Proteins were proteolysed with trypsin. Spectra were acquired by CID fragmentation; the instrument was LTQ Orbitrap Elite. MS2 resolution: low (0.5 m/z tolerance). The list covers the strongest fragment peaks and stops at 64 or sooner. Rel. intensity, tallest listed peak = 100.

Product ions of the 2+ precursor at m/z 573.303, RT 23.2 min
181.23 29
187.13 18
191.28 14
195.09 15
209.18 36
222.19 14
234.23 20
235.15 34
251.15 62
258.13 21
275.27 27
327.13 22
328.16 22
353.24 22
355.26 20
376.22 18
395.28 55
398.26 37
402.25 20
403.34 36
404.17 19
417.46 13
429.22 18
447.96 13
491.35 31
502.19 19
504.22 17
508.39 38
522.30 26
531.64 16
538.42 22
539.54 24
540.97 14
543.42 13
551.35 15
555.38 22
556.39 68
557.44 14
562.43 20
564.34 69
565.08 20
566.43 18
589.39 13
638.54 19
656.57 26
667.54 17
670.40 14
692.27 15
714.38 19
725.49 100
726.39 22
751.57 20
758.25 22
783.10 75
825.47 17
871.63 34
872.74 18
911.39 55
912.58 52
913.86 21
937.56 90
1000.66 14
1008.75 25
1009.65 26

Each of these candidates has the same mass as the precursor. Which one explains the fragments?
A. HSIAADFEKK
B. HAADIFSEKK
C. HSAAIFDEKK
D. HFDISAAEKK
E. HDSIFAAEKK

B, i.e. HAADIFSEKK. Count the b and y ions that match: 5 for A, 13 for B, 4 for C, 4 for D and 5 for E.

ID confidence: very high
Labelled peaks: a2 = 181.23, b2-H2O = 191.28, b2 = 209.18, y2 = 275.27, b4 = 395.28, y4 = 491.35, b5 = 508.39, precursor-H2O++ = 564.34, y5 = 638.54, y6 = 751.57, y8 = 937.56, y9 = 1008.75